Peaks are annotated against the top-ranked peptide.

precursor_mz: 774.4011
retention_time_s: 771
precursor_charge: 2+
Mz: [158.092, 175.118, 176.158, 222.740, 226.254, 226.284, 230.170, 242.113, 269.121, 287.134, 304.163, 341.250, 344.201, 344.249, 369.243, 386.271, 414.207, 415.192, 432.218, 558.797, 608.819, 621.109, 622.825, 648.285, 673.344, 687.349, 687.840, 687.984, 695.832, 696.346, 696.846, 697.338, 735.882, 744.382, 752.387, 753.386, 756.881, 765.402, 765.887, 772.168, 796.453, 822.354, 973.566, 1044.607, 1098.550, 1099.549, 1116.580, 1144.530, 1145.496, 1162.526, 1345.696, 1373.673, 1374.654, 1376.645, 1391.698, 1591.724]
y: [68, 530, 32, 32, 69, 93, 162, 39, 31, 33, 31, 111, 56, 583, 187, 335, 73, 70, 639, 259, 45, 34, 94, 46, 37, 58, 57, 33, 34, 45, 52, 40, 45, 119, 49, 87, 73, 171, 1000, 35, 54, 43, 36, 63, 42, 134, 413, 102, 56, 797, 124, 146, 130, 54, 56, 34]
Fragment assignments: 175.118 y1; 304.163 y2; 432.218 y3; 648.285 y5; 822.354 y7; 1162.526 y11; 386.271 b1; 1116.580 b9; 558.797 b9^2+; 622.825 b10^2+; 1373.673 b11; 687.349 b11^2+; 158.092 y1-NH3; 287.134 y2-NH3; 414.207 y3-H2O; 415.192 y3-NH3; 1144.530 y11-H2O; 1145.496 y11-NH3; 796.453 b6-NH3; 1099.549 b9-NH3; 765.402 precursor-H2O^2+; 765.887 precursor-NH3^2+; 242.113 PGS internal; 230.170 cleaved tag
Ranked matches: {"(+229.16)-RPGSVSSTDQER": "99%"}
Mods: a TMT 6/10/11-plex tag on the N-terminus
Formula: C59[13C]4H107N20[15N]O24
Precursor mass error: -1.7 ppm
Protein: Probable E3 ubiquitin-protein ligase IRF2BPL (IRF2BPL, Q9H1B7)
Location: 331-342
Species: Homo sapiens
Neutral mass: 1546.788 Da

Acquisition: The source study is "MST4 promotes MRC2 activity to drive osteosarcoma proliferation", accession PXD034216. Sample from Homo sapiens. Protein cleavage by trypsin. Run on Orbitrap Fusion, fragmented with HCD.